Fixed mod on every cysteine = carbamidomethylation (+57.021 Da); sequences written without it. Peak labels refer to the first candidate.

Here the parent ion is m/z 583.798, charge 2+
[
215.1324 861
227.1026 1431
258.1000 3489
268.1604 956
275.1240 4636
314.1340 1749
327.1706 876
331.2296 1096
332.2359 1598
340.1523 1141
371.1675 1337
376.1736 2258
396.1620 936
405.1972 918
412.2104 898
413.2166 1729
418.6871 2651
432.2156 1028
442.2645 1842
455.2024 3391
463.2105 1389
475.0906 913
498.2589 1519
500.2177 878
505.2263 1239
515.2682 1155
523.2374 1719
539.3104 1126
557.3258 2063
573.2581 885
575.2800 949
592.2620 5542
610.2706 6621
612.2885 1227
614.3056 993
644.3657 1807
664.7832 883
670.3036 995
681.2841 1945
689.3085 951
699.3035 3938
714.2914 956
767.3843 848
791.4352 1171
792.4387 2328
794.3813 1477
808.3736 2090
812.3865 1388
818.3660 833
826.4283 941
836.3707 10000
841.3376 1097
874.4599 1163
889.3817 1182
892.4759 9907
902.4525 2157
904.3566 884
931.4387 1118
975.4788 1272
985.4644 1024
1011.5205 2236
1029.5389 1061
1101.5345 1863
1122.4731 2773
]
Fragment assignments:
- 227.1026: internal-PE
- 275.1240: b2+
- 314.1340: internal-SPE
- 331.2296: y3+
- 376.1736: b3+
- 418.6871: b7++
- 442.2645: y4-H2O+
- 505.2263: b4-H2O+
- 515.2682: y9++
- 523.2374: b4+
- 539.3104: y5-H2O+
- 557.3258: y5+
- 575.2800: parent-NH3++
- 592.2620: b5-H2O+
- 610.2706: b5+
- 644.3657: y6+
- 689.3085: b6-H2O+
- 791.4352: y7+
- 808.3736: a7+
- 818.3660: b7-H2O+
- 836.3707: b7+
- 874.4599: y8-H2O+
- 892.4759: y8+
- 931.4387: b8-H2O+
- 1011.5205: y9-H2O+
- 1029.5389: y9+
Best candidate: HHTFSPEIAK (99%)
Modifications: none | Elemental formula: C53H79N15O15 | Theoretical neutral mass: 1165.5880 Da | Explained intensity: 55% | Bonds covered: 6 of 9 | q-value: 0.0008 | Protein match: Protein disulfide-isomerase A4 (Pdia4, P08003) | Protein's organism: Mus musculus | Observed mass: 1165.581 Da

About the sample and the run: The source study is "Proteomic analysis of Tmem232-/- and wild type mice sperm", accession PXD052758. The material is from Mus musculus. Recorded for this sample: material: sperm from caudal epididymis; time: 8 weeks old; multiplexed genotypes: Tmem232 knockout and wild type. Digestion was done with trypsin. The spectra were recorded on timsTOF Pro. Where isotope peaks gave a fragment's charge, it was converted to its singly charged m/z.